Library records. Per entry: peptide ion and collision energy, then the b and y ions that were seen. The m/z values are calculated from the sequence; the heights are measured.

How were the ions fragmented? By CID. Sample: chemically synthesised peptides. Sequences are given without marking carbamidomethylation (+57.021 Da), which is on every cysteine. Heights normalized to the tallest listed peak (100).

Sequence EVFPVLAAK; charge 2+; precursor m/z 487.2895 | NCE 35
(218.150 13) (y2)
(229.118 8) (b2)
(289.187 37) (y3)
(299.700 48) (y6++)
(373.234 44) (y7++)
(376.187 4) (b3)
(402.271 13) (y4)
(501.340 6) (y5)
(598.392 100) (y6)
(745.461 28) (y7)

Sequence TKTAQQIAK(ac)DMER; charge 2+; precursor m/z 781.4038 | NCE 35
(230.150 6) (b2)
(304.162 6) (y2)
(329.680 6) (b6++)
(331.198 10) (b3)
(396.189 4) (y6++)
(402.235 10) (b4)
(435.202 53) (y3)
(506.793 1) (b9++)
(530.293 11) (b5)
(550.229 46) (y4)
(564.306 6) (b10++)
(580.790 5) (y9++)
(616.309 4) (y10++)
(629.827 1) (b11++)
(658.352 20) (b6)
(666.832 2) (y11++)
(694.348 2) (b12++)
(720.334 53) (y5)
(730.880 19) (y12++)
(771.436 62) (b7)
(791.372 100) (y6)
(842.473 19) (b8)
(904.456 68) (y7)
(1012.579 30) (b9)
(1032.514 56) (y8)
(1127.605 57) (b10)
(1160.573 51) (y9)
(1231.610 53) (y10)
(1258.646 4) (b11)
(1332.658 96) (y11)
(1387.689 21) (b12)

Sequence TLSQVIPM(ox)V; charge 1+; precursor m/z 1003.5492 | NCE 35
(362.174 100) (y3)
(430.230 2) (b4)
(475.258 18) (y4)
(529.298 16) (b5)
(574.327 3) (y5)
(642.382 95) (b6)
(702.385 2) (y6)
(739.435 3) (b7)
(789.417 5) (y7)
(886.470 13) (b8)

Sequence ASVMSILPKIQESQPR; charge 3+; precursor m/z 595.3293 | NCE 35
(258.145 6) (b3)
(272.172 5) (y2)
(372.685 2) (y6++)
(389.185 6) (b4)
(400.230 2) (y3)
(429.227 2) (y7++)
(464.270 1) (b9++)
(476.217 6) (b5)
(487.262 5) (y4)
(493.275 7) (y8++)
(520.812 5) (b10++)
(541.801 65) (y9++)
(584.842 6) (b11++)
(598.343 1) (y10++)
(616.305 7) (y5)
(649.363 3) (b12++)
(654.885 58) (y11++)
(692.879 4) (b13++)
(698.401 100) (y12++)
(702.385 11) (b7)
(744.363 9) (y6)
(756.908 8) (b14++)
(763.922 79) (y13++)
(799.438 2) (b8)
(805.435 5) (b15++)
(813.456 12) (y14++)
(857.448 7) (y7)
(985.543 2) (y8)

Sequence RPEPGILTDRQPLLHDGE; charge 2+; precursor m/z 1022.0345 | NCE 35
(383.204 3) (b3)
(457.168 1) (y4)
(737.412 1) (b13++)
(780.389 4) (y7)
(793.954 1) (b14++)
(862.484 6) (b15++)
(908.447 2) (y8)
(919.997 100) (b16++)
(948.508 5) (b17++)
(979.521 27) (b9)
(1064.548 24) (y9)
(1263.680 1) (b11)
(1660.865 7) (y15)
(1789.908 3) (y16)

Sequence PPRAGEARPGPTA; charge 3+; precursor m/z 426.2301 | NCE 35
(288.155 2) (y3)
(304.661 5) (b6++)
(335.188 1) (y7++)
(340.180 2) (b7++)
(418.230 8) (b8++)
(442.230 7) (y5)
(495.267 33) (b10++)
(541.789 4) (y11++)
(543.794 3) (b11++)
(590.315 100) (y12++)
(594.318 35) (b12++)
(598.331 1) (y6)
(608.315 3) (b6)
(669.368 3) (y7)

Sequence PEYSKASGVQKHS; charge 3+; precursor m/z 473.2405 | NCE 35
(227.103 29) (b2)
(243.109 21) (y2)
(328.180 3) (y6++)
(338.669 7) (b6++)
(371.204 10) (y3)
(382.185 6) (b7++)
(390.166 10) (b3)
(407.214 11) (y8++)
(410.695 1) (b8++)
(460.230 7) (b9++)
(477.198 1) (b4)
(499.262 6) (y4)
(514.778 7) (y10++)
(524.259 8) (b10++)
(588.306 49) (b11++)
(596.309 100) (y11++)
(598.331 4) (y5)
(605.293 8) (b5)
(655.352 8) (y6)
(656.836 8) (b12++)
(660.831 68) (y12++)
(676.330 4) (b6)
(742.384 8) (y7)
(763.362 3) (b7)
(813.421 6) (y8)
(919.452 4) (b9)
(1047.510 8) (b10)

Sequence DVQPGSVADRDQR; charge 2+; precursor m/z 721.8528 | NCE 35
(303.178 39) (y2)
(343.161 2) (b3)
(418.204 5) (y3)
(430.223 1) (y7++)
(550.776 13) (y10++)
(574.306 18) (y4)
(614.805 3) (y11++)
(634.797 1) (b12++)
(664.339 100) (y12++)
(683.336 3) (b7)
(689.333 6) (y5)
(754.373 2) (b8)
(869.400 4) (b9)
(1025.501 12) (b10)
(1100.544 6) (y10)
(1140.528 64) (b11)
(1268.587 3) (b12)

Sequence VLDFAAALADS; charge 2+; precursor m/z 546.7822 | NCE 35
(213.160 5) (b2)
(221.077 21) (y2)
(292.114 16) (y3)
(328.187 8) (b3)
(405.198 87) (y4)
(475.255 8) (b4)
(476.235 70) (y5)
(617.329 83) (b6)
(618.309 36) (y7)
(688.366 100) (b7)
(765.378 5) (y8)
(801.451 57) (b8)
(872.488 41) (b9)
(880.405 14) (y9)
(987.515 21) (b10)

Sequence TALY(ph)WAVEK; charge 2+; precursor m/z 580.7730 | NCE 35
(173.092 4) (b2)
(276.155 4) (y2)
(286.176 5) (b3)
(375.224 7) (y3)
(446.261 5) (y4)
(494.731 100) (y7++)
(529.206 13) (b4)
(530.249 12) (y8++)
(632.340 24) (y5)
(715.285 2) (b5)
(786.322 5) (b6)
(875.370 35) (y6)
(885.391 6) (b7)
(988.454 49) (y7)
(1014.433 5) (b8)
(1059.491 1) (y8)

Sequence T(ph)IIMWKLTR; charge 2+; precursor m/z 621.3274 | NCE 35
(276.167 16) (y2)
(295.105 6) (b2)
(352.216 1) (y5++)
(389.251 32) (y3)
(408.189 21) (b3)
(417.736 13) (y6++)
(474.278 100) (y7++)
(517.346 36) (y4)
(530.820 76) (y8++)
(534.272 1) (b8++)
(539.230 5) (b4)
(703.425 38) (y5)
(725.309 7) (b5)
(834.465 73) (y6)
(853.404 1) (b6)
(947.549 23) (y7)
(966.488 4) (b7)
(1067.536 2) (b8)

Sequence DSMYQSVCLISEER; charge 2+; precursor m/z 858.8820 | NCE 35
(304.162 9) (y2)
(334.107 5) (b3)
(433.204 13) (y3)
(497.170 8) (b4)
(503.255 2) (y8++)
(520.236 100) (y4)
(610.801 3) (y10++)
(625.229 11) (b5)
(633.320 22) (y5)
(692.332 18) (y11++)
(712.261 7) (b6)
(746.404 14) (y6)
(757.853 7) (y12++)
(801.369 3) (y13++)
(811.329 22) (b7)
(906.435 92) (y7)
(971.360 4) (b8)
(1005.503 20) (y8)
(1084.444 13) (b9)
(1092.535 53) (y9)
(1197.528 59) (b10)
(1220.594 30) (y10)
(1284.560 10) (b11)
(1383.657 8) (y11)
(1413.603 3) (b12)
(1542.645 5) (b13)

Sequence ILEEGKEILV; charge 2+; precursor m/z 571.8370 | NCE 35
(227.175 19) (b2)
(231.170 15) (y2)
(356.218 11) (b3)
(456.755 26) (b8++)
(458.753 5) (y8++)
(485.261 14) (b4)
(513.297 100) (b9++)
(515.295 4) (y9++)
(542.282 4) (b5)
(601.392 1) (y5)
(658.413 10) (y6)
(670.377 10) (b6)
(787.456 11) (y7)
(799.420 8) (b7)
(912.504 76) (b8)
(916.499 43) (y8)
(1025.588 30) (b9)
(1029.583 2) (y9)